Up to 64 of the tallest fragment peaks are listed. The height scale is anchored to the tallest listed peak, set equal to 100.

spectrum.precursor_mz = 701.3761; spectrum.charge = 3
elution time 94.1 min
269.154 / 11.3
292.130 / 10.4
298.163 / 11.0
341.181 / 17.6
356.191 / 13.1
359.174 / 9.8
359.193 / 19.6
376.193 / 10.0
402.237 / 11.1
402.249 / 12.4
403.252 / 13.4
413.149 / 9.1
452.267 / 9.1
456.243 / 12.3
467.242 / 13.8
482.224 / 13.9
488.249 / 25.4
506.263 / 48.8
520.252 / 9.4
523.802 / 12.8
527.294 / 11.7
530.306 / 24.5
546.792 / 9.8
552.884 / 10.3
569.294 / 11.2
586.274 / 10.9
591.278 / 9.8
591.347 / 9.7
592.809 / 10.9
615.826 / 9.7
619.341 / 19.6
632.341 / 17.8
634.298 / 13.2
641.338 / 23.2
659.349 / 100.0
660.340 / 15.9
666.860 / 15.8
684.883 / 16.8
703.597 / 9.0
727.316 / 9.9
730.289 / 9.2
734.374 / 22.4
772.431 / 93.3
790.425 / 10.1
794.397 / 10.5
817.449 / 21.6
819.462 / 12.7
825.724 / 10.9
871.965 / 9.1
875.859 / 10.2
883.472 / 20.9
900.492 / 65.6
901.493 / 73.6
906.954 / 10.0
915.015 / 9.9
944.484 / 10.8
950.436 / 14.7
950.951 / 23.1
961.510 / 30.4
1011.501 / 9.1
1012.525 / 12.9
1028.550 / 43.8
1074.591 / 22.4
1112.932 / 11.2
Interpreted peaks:
| m/z | ion |
|---|---|
| 341.181 | b4-H2O |
| 356.191 | internal-NIQ |
| 359.193 | b4 |
| 402.249 | y3 |
| 488.249 | b5-H2O |
| 506.263 | b5 |
| 530.306 | y4 |
| 619.341 | b6 |
| 641.338 | y5-H2O |
| 659.349 | y5 |
| 684.883 | y11^2 |
| 734.374 | b7 |
| 772.431 | y6 |
| 790.425 | y13-NH3^2 |
| 883.472 | y7-NH3 |
| 900.492 | y7 |
| 901.493 | y7 isotope |
| 944.484 | b9-NH3 |
| 961.510 | b9 |
| 1028.550 | y8 |
| 1074.591 | b10 |
Best hit: SGLTFLDLNIQQLEQLNR 0.99
Mods: none
Chemical formula: C92H152N26O30
Calculated monoisotopic mass: 2101.1168 Da
Error: -4.9 ppm
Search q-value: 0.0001
Order taken from the database: S1-T4, L8-N9, L16-R18

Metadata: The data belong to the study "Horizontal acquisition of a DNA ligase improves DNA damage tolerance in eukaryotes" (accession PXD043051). This one is from Adineta vaga. Experimental condition: material: whole animal soluble protein extract. Protein digestion was performed with trypsin. Acquisition was done on timsTOF Pro.